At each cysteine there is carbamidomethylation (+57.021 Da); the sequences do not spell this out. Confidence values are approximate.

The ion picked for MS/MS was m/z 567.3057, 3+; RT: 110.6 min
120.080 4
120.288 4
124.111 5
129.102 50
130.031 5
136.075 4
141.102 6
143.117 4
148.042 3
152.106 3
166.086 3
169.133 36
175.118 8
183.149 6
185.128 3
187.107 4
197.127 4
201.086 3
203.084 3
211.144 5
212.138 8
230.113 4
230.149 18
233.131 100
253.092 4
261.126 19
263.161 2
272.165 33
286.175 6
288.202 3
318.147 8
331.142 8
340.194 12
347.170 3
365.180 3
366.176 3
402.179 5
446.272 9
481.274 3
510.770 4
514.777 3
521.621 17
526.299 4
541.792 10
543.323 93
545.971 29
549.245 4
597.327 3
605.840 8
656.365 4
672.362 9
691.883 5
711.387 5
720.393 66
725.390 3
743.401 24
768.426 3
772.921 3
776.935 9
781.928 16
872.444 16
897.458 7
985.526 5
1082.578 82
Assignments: [(175.118, "y1 +R"), (288.202, "y2 +I"), (446.272, "y4 +GT"), (543.323, "y5 +P"), (272.165, "y5++"), (672.362, "y6 +E"), (743.401, "y7 +A"), (872.444, "y8 +E"), (985.526, "y9 +L"), (1082.578, "y10 +P"), (541.792, "y10++"), (605.840, "y11++ +K"), (656.365, "y12++ +T"), (691.883, "y13++ +A"), (720.393, "y14++ +G"), (776.935, "y15++ +I"), (261.126, "b2 +M[Oxidation]I"), (318.147, "b3 +G"), (514.777, "b10++"), (526.299, "y5-NH3"), (263.161, "y5-H2O++"), (725.390, "y7-H2O"), (597.327, "y11-NH3++"), (711.387, "y14-H2O++"), (768.426, "y15-NH3++"), (197.127, "b2-CH4SO"), (233.131, "a2"), (545.971, "precursor-CH4SO+++"), (183.149, "internal PL-CO"), (201.086, "internal EA"), (211.144, "internal PL"), (212.138, "internal TK-H2O"), (230.113, "internal GAT"), (230.149, "internal TK")]
Proposed peptide: M[Oxidation]IGATKPLEAEPGTIR (prob. 0.99)
Modifications: oxidation on M1 | Molecular formula: C73H126N20O24S | Monoisotopic mass: 1698.8975 Da | Precursor error: -1.3 ppm | Explained intensity: 72% | Bonds covered: 14 of 15

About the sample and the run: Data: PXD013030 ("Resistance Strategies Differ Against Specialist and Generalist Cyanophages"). The sample: organism: Synechococcus; treatment: cyanophage infection. Digested with trypsin. Acquisition details: instrument Q Exactive, fragmentation HCD.